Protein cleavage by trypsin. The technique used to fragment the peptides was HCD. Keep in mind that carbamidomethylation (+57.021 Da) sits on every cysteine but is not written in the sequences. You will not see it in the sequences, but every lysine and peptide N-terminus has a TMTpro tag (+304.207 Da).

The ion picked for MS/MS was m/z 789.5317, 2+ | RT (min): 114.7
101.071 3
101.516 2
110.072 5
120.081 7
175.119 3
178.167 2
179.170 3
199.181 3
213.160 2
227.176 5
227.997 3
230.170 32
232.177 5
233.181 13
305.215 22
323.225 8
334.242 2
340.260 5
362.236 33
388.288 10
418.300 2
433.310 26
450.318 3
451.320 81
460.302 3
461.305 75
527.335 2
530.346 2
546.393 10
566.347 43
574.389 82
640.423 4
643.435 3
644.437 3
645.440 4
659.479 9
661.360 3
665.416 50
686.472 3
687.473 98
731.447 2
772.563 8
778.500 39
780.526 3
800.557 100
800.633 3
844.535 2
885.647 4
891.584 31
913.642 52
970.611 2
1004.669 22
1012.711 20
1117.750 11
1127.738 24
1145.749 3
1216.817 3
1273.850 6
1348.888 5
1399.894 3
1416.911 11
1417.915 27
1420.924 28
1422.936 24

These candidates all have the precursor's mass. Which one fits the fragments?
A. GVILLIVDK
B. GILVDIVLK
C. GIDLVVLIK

Answer: A, GVILLIVDK.

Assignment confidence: 99%
Marked peaks: y1 at 451.320; y2 at 566.347; y3 at 665.416; y4 at 778.500; y5 at 891.584; y6 at 1004.669; y7 at 1117.750; y8 at 1216.817; b1 at 362.236; b2 at 461.305; b3 at 574.389; b4 at 687.473; b5 at 800.557; b6 at 913.642; b7 at 1012.711; b8 at 1127.738; a1 at 334.242; a2 at 433.310; a3 at 546.393; a4 at 659.479; a5 at 772.563; a6 at 885.647; p-H2O++ at 780.526; int. IL-CO at 199.181; int. VI at 213.160; int. IL at 227.176; int. ILL at 340.260; intact tag at 305.215